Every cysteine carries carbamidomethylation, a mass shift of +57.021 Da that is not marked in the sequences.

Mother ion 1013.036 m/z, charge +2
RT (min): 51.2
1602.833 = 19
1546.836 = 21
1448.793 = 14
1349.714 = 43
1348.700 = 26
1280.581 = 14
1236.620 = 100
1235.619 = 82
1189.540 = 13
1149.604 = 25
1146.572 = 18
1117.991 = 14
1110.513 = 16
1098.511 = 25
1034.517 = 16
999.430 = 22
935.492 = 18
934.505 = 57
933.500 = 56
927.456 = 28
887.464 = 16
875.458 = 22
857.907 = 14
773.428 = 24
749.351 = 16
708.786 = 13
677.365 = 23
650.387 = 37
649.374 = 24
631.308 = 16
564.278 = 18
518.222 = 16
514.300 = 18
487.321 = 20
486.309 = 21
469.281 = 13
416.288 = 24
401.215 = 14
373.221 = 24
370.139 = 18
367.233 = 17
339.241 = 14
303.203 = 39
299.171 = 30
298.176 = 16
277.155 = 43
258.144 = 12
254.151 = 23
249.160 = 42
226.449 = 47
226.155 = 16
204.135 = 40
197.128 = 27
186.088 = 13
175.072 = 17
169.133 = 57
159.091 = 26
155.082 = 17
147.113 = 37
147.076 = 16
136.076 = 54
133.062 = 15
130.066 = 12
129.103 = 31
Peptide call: IYFGPVISNTPADYAIVGK
Match confidence: 99%
Mods: none; Theoretical neutral mass: 2024.0619 Da; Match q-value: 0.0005
Explained peaks: y1-H2O at 129.103 | Imm-Y at 136.076 | y1 at 147.113 | y2 at 204.135 | a2 at 249.160 | GPV internal at 254.151 | b2 at 277.155 | y3 at 303.203 | GPVI internal at 367.233 | y4 at 416.288 | y5 at 487.321 | PADYA internal at 518.222 | PADYAI internal at 631.308 | a6 at 649.374 | y6 at 650.387 | b6 at 677.365 | y9 at 933.500 | y9 isotope at 934.505 | y12 at 1235.619 | y12 isotope at 1236.620 | y13 at 1348.700 | y13 isotope at 1349.714

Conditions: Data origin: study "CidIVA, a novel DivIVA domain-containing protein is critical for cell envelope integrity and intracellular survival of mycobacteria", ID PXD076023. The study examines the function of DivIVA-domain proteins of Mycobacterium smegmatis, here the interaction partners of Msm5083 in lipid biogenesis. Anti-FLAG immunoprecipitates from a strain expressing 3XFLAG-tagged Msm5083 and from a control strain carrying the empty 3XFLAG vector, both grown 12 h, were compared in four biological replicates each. Experimental condition: organism: Mycobacterium smegmatis; material: cell lysate immunoprecipitate; treatment: anti-FLAG pull-down; time: 12 h growth. Digestion enzyme: trypsin. The measurements used orbitrap as the mass spectrometer and HCD for fragmentation.